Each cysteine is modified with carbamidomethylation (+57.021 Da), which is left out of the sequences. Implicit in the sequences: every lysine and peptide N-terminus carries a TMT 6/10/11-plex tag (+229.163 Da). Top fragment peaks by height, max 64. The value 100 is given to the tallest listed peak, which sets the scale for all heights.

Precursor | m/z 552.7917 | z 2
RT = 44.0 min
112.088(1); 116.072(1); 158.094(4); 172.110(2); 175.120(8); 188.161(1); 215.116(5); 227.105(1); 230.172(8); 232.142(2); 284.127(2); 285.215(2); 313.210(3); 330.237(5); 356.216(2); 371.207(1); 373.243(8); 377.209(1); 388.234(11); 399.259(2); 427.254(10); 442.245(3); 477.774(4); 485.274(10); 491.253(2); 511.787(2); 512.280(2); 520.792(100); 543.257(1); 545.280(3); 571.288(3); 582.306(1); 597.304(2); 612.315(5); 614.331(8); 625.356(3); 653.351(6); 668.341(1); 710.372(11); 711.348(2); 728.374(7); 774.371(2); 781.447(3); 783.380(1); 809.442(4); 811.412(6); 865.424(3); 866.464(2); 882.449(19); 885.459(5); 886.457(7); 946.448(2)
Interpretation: M(ox)NPEGVGR (99%)
Modified residues: oxidation on M1; Mass error: +8.3 ppm; Intensity explained: 64%; Protein match: Formate dehydrogenase, alpha subunit (Dhaf_4271, B8FUK6); Position in protein: 803-810; Order taken from the database: P3-E4
Identified fragments: 175.12 [y1] | 232.14 [y2] | 388.23 [y4] | 614.33 [y6] | 728.37 [y7] | 377.21 [b1] | 491.25 [b2] | 774.37 [b5] | 158.09 [y1-NH3] | 215.12 [y2-NH3] | 371.21 [y4-NH3] | 597.30 [y6-NH3] | 711.35 [y7-NH3] | 427.25 [b2-CH4SO] | 653.35 [b4-CH4SO] | 710.37 [b5-CH4SO] | 809.44 [b6-CH4SO] | 866.46 [b7-CH4SO] | 520.79 [p-CH4SO²⁺] | 112.09 [Imm-R-NH3] | 230.17 [intact tag]

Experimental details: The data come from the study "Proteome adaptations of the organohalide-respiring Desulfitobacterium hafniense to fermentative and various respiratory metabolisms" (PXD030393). organism=Desulfitobacterium hafniense DCB-2. Recorded for this sample: strain: DCB-2; material: cells; extract: OFF-Gel peptide fraction; fraction: 07. Proteolysis was carried out with trypsin. How were the spectra acquired? On Orbitrap Fusion Lumos, using HCD.